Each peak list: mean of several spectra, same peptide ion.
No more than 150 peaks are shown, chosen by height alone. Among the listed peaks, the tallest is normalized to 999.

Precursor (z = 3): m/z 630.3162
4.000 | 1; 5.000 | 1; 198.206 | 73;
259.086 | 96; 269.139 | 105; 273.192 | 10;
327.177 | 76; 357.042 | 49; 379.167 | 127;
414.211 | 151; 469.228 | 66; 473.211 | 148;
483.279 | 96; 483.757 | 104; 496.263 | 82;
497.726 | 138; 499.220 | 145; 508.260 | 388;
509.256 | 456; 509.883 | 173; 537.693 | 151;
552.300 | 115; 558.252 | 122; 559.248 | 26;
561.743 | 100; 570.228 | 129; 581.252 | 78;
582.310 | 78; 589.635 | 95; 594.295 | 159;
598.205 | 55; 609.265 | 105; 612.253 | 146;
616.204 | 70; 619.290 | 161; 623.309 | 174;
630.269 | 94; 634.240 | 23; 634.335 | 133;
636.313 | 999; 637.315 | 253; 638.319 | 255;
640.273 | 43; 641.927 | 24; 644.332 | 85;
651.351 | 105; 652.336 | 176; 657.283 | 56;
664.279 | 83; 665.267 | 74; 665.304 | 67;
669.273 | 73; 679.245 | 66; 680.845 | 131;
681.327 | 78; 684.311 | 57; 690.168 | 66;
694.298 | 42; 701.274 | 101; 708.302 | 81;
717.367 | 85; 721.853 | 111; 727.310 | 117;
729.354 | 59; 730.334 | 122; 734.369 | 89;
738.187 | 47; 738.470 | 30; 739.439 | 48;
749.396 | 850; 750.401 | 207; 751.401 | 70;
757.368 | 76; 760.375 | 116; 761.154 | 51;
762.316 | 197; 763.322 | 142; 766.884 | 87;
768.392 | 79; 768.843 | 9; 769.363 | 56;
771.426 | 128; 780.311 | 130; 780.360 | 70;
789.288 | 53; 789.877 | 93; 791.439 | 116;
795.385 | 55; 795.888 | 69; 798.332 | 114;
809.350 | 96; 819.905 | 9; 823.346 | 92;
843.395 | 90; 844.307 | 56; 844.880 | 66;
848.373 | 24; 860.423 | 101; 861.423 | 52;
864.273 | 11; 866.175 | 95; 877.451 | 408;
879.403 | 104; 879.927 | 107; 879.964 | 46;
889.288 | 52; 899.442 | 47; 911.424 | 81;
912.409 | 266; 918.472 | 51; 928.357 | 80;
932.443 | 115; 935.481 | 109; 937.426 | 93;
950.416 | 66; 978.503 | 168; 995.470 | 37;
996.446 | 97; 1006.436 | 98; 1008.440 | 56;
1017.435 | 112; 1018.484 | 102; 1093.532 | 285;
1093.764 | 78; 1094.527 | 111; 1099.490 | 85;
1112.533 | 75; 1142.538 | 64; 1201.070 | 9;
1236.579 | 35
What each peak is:
m/z 508.260: y3 +WFR
m/z 636.313: y4 +Q
m/z 749.396: y5 +I
m/z 877.451: y6 +Q
m/z 978.503: y7 +T
m/z 1093.532: y8 +D
m/z 652.336: y10^2+ +PL
m/z 680.845: y11^2+ +G
m/z 795.385: y13^2+ +NN(deam)
m/z 414.211: b3 +IWN
m/z 911.424: b8
m/z 619.290: y4-NH3
m/z 860.423: y6-NH3
m/z 729.354: y12-H2O^2+
m/z 879.403: y14-H2O^2+
m/z 879.927: y14-NH3^2+
m/z 665.304: b6-H2O
m/z 1236.579: b11-NH3
m/z 637.315: y4 13C
m/z 750.401: y5 13C
m/z 751.401: y5 13C2
m/z 795.888: y13^2+ 13C
m/z 861.423: y6-NH3 13C
m/z 1094.527: y8 13C
Suggested sequence: IWNN(deam)GPLDTQIQWFR [95%]
Calculated monoisotopic mass: 1887.9268 Da
Share of listed intensity explained: 35%
Bond coverage: 10 of 14

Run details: Organism(s): Zea mays. Fragmentation = CID.